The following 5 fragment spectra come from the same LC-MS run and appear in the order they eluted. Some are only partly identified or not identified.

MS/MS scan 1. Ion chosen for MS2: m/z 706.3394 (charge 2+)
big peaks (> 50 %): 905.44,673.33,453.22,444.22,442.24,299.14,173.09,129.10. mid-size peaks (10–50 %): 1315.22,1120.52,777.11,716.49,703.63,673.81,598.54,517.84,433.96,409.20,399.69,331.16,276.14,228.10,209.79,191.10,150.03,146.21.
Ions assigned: 173.09 y2-H2O, 453.22 b9++, 905.44 b9, 1120.52 b12, 276.14 b2, 191.10 y2, 331.16 y4-H2O
Best hit: KM[Oxidation]PASTTTAASGTAT 85%; or KMP[Oxidation]ASTTTAASGTAT 5%
The site of the modification is ambiguous.
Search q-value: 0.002 | Organism: Sparus aurata | Peptide ends: one end was not made by the enzyme

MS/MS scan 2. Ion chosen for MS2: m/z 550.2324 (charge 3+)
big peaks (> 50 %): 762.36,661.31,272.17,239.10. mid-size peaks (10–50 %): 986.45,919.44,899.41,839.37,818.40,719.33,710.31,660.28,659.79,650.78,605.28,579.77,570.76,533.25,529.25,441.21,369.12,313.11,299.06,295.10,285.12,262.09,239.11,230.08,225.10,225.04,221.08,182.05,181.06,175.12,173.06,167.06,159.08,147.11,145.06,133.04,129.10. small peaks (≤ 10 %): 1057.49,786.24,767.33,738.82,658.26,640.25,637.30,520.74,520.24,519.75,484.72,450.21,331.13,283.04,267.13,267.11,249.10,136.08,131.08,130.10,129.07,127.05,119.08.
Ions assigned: 661.31 y6, 762.36 y7, 533.25 y4, 145.06 a2, 173.06 b2, 175.12 y1, 313.11 b4-H2O, 239.11 internal-HT, 660.28 y12++ isotope, 230.08 b3, 441.21 y8-H2O++, 133.04 imm(C(cam)), 262.09 internal-TC[Carbamidomethyl], 899.41 y8, 579.77 y11++, 659.79 y12++, 650.78 y12-H2O++, 710.31 y13++, 986.45 y9, 225.10 internal-SH, 570.76 y11-H2O++, 159.08 internal-GT, 529.25 y10++, 1057.49 y10, 131.08 internal-GT-CO, 450.21 y8++, 520.74 y10-H2O++ isotope, 767.33 y15++, 520.24 y10-H2O++, 267.13 y4++, 129.07 internal-GA, 484.72 y9-H2O++, 738.82 y14++, 331.13 b4
Best hit: N[Deamidated]GGTC[Carbamidomethyl]TASHTGAPTC[Carbamidomethyl]R 99%
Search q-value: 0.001 | Organism: Sparus aurata

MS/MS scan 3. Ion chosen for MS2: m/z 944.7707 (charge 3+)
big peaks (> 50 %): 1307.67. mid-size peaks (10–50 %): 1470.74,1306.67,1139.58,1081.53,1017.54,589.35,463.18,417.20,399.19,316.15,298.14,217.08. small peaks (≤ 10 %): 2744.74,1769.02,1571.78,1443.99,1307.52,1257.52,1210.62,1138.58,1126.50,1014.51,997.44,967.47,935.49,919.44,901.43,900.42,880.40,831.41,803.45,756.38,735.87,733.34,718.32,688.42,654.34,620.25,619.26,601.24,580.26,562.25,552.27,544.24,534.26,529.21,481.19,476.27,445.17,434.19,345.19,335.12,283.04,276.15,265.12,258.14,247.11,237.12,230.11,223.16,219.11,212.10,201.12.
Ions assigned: 620.25 y10-H2O++, 967.47 b9, 733.34 y12-H2O++, 1257.52 y10, 1126.50 y9, 223.16 a2, 997.44 y8
Best hit: HIMGVNVSEYMSLLMEEDEDAYKK with an M+1 precursor 60%

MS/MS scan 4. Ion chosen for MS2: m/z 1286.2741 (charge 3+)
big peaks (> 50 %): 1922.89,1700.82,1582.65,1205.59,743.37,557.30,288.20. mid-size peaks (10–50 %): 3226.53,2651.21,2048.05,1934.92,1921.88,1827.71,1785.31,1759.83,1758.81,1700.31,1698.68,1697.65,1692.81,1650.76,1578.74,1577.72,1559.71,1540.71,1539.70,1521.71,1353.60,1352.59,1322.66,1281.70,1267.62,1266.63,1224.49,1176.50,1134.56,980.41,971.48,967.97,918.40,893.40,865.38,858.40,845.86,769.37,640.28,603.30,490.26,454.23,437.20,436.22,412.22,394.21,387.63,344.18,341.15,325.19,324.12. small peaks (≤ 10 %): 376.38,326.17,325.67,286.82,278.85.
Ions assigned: 288.20 y2, 743.37 y7, 1922.89 b16 isotope, 557.30 y5, 1205.59 y11, 341.15 internal-GEPG, 1921.88 b16, 1577.72 y15, 858.40 y8, 603.30 y11++, 971.48 y9, 1934.92 y18, 967.97 y18++, 1759.83 b15 isotope, 1521.71 y27++, 344.18 b3, 1758.81 b15, 1559.71 y15-H2O, 2651.21 b23, 326.17 b3-H2O
Best hit: TLEVEIEQGVRDEMEYPFIGEGEPHIDGEPGDLR with an M+1 precursor 90%
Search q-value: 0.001

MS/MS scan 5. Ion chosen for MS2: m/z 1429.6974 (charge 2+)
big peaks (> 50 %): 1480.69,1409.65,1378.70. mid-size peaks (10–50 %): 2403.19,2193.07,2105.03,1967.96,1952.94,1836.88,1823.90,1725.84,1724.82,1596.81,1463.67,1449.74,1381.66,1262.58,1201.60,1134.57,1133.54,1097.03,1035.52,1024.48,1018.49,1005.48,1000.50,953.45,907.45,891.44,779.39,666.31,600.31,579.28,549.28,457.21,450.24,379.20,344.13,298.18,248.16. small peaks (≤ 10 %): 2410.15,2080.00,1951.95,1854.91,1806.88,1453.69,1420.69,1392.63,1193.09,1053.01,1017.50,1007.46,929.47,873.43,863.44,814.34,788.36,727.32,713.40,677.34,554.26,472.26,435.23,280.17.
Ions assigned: 1378.70 y12, 1480.69 b13, 1409.65 b12, 666.31 y6, 1449.74 y13, 1035.52 y9, 450.24 y4, 1201.60 y21++, 1262.58 b11, 1725.84 y15, 457.21 b4, 379.20 y3, 1823.90 b16, 1133.54 b10, 344.13 b3, 1134.57 y10, 1967.96 y17, 1596.81 y14, 248.16 y2, 779.39 y7, 298.18 internal-PLS, 1005.48 b9, 907.45 y8, 579.28 y5, 891.44 b8, 600.31 internal-PFVQQ, 2193.07 b19, 1463.67 b13-NH3, 1836.88 y16-NH3, 1724.82 b15, 1381.66 a12, 2105.03 y18, 1952.94 b17 isotope, 1018.49 y9-NH3, 549.28 internal-PLSHN, 873.43 b8-H2O, 554.26 b5, 1053.01 y18++, 472.26 internal-PFVQ, 1017.50 y9-H2O, 1951.95 b17, 435.23 internal-PLSH, 280.17 internal-PLS-H2O, 713.40 internal-PFVQQL, 677.34 internal-PLSHNQ, 863.44 a8, 2080.00 b18, 1420.69 p-H2O++, 1392.63 b12-NH3
Best hit: C[Pyro-carbamidomethyl]SILPLSHNQEFAPFVQQLSEAMTK 70%

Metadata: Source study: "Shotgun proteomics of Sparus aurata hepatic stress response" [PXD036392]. The sample derives from Sparus aurata. Conditions of this sample: material: liver; trial: net handling; time: 45 days. Peptides were produced with trypsin as the protease. Spectra from Q Exactive.